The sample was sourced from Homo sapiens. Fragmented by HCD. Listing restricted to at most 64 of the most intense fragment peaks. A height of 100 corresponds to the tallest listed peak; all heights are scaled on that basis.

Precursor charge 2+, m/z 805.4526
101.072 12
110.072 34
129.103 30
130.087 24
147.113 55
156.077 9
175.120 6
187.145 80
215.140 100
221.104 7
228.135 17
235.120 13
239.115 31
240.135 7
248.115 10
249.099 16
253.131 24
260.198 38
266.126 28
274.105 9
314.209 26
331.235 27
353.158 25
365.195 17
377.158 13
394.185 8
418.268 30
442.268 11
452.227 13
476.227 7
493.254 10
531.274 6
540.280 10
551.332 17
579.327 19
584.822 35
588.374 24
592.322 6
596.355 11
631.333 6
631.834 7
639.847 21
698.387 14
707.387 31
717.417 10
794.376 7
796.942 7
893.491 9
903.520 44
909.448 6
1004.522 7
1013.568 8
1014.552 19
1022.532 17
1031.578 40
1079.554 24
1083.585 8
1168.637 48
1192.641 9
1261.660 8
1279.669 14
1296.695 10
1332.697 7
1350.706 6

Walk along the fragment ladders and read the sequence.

For the precursor at m/z 805.4526 in charge state 2+, the neutral mass is 1608.891 Da.

y ions: C-terminus first, starting mass water plus a proton (19.018):
y1 147.113: +128.095 = K
y2 260.198: +113.085 = L/I
y3 331.235: +71.037 = A
y4 418.268: +87.033 = S
y6 588.374: +170.106 = a gap that fits A + V, or G + L/I (order open)
y7 717.417: +129.043 = E
y9 903.520: +186.103 = a gap that fits S + V (order open)
y10 1031.578: +128.058 = Q
y11 1168.637: +137.059 = H
y12 1296.695: +128.058 = Q
What is left from the last y ion to MH+: 313.20 = an unresolved gap

b ions in order from the N-terminus, measured from a proton (1.007):
b2 215.140: +214.133 = a gap that fits L/I + T (order open)
b3 314.209: +99.069 = V
b4 442.268: +128.059 = Q
b5 579.327: +137.059 = H
b6 707.387: +128.060 = Q
b8 893.491: +186.104 = a gap that fits S + V (order open)
b9 1022.532: +129.041 = E
b10 1079.554: +57.022 = G
b11 1192.641: +113.087 = L/I
b12 1279.669: +87.028 = S
b13 1350.706: +71.037 = A
What remains between the final b ion and the whole peptide (MH+, less water)? 241.18 = a gap that fits K + L/I (order open)

That gives [214.133]VQHQ[186.104]EGLSALK; these steps do not settle the rest. Read L as L or I.

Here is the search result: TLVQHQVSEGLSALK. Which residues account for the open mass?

TL weighs 214.132, for the gap of 214.133.
VS weighs 186.100, for the gap of 186.104.
The whole peptide comes to 1608.884 Da, against 1608.891 measured.

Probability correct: 99%
Assigned peaks:
147.113	y1 +K
260.198	y2 +L
331.235	y3 +A
418.268	y4 +S
588.374	y6 +GL
717.417	y7 +E
903.520	y9 +VS
1031.578	y10 +Q
1168.637	y11 +H
584.822	y11++
1296.695	y12 +Q
698.387	y13++ +V
215.140	b2 +TL
314.209	b3 +V
442.268	b4 +Q
579.327	b5 +H
707.387	b6 +Q
893.491	b8 +VS
1022.532	b9 +E
1079.554	b10 +G
540.280	b10++
1192.641	b11 +L
1279.669	b12 +S
1350.706	b13 +A
129.103	y1-H2O
130.087	y1-NH3
1013.568	y10-H2O
1014.552	y10-NH3
639.847	y12-H2O++
1004.522	b9-H2O
531.274	b10-H2O++
1261.660	b12-H2O
631.333	b12-H2O++
1332.697	b13-H2O
187.145	a2
551.332	a5
796.942	prec-NH3++
228.135	internal-VQ
266.126	internal-QH
274.105	internal-SEG
365.195	internal-VQH
394.185	internal-QHQ
452.227	internal-HQVS
493.254	internal-VQHQ
101.072	immonium Q
110.072	immonium H
631.834	b12-H2O++ M+1